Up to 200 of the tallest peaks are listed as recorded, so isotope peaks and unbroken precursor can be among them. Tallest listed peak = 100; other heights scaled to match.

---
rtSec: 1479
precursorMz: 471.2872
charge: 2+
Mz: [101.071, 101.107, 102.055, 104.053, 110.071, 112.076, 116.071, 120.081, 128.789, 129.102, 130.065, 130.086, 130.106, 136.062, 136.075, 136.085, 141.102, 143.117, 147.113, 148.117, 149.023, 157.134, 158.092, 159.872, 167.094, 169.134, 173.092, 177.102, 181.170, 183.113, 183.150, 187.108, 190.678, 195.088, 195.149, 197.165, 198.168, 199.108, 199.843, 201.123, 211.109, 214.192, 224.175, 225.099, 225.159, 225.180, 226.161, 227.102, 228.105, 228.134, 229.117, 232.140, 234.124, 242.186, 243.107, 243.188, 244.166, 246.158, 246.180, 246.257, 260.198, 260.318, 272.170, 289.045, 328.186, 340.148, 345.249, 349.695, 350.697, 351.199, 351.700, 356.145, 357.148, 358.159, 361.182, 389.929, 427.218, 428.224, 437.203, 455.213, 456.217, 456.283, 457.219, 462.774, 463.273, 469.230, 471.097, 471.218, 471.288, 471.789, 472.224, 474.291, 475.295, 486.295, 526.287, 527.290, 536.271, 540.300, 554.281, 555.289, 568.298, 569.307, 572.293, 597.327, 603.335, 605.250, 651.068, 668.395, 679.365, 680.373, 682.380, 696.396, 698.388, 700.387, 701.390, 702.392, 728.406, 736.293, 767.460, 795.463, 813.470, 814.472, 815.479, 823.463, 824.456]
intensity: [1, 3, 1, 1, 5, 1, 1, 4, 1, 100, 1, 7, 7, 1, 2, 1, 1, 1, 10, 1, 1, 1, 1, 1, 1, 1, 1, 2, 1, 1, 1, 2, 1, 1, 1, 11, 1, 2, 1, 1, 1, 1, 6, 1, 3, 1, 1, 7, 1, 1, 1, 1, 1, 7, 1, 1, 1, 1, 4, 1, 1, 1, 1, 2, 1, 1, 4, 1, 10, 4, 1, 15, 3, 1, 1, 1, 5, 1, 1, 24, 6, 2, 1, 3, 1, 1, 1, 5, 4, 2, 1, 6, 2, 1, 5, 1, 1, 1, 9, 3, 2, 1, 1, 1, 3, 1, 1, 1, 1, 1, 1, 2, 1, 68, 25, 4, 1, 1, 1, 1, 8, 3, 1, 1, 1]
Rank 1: KLPEEVVK
Estimated confidence: secure, 99%
Molecular formula: C43H76N10O13 | Calculated monoisotopic mass: 940.5593 Da | Bond coverage: 7 of 7 | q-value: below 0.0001 | Source protein: U5 small nuclear ribonucleoprotein 200 kDa helicase (SNRNP200, O75643) | Organism: Homo sapiens | Neutral mass: 940.560 Da
Fragment ions: 101.107: a1, 102.055: imm E, 129.102: y1-H2O, 130.086: y1-NH3, 130.106: y1-H2O 13C, 147.113: y1, 148.117: y1 13C, 199.108: internal-PE-CO, 201.123: internal-EV-CO, 211.109: internal-EV-H2O, 214.192: a2, 224.175: b2-H2O, 225.159: b2-NH3, 225.180: b2-H2O 13C, 226.161: b2-NH3 13C, 227.102: internal-PE, 228.105: internal-PE 13C, 229.117: internal-EV, 242.186: b2, 243.188: b2 13C, 246.180: y2, 328.186: internal-EVV, 340.148: internal-EEV-H2O, 345.249: y3, 350.697: y6++, 351.199: y6++ 13C, 351.700: y6++ 13C2, 356.145: internal-PEE, 357.148: internal-PEE 13C, 358.159: internal-EEV, 455.213: internal-PEEV, 456.217: internal-PEEV 13C, 456.283: y4-H2O, 457.219: internal-PEEV 13C2, 462.774: p-NH3++, 463.273: p-NH3++ 13C, 469.230: internal-LPEE, 471.288: p++, 471.789: p++ 13C, 474.291: y4, 475.295: y4 13C, 554.281: internal-PEEVV, 555.289: internal-PEEVV 13C, 597.327: b5, 603.335: y5, 668.395: a6, 679.365: b6-NH3, 682.380: y6-H2O, 696.396: b6, 700.387: y6, 701.390: y6 13C, 702.392: y6 13C2, 767.460: a7, 795.463: b7, 813.470: y7, 814.472: y7 13C, 815.479: y7 13C2

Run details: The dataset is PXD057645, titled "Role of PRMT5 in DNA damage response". The biological source of the sample is Homo sapiens. Sample details: treatment: untreated. Protein cleavage by trypsin. Instrument: Orbitrap Exploris 240; fragmentation: HCD.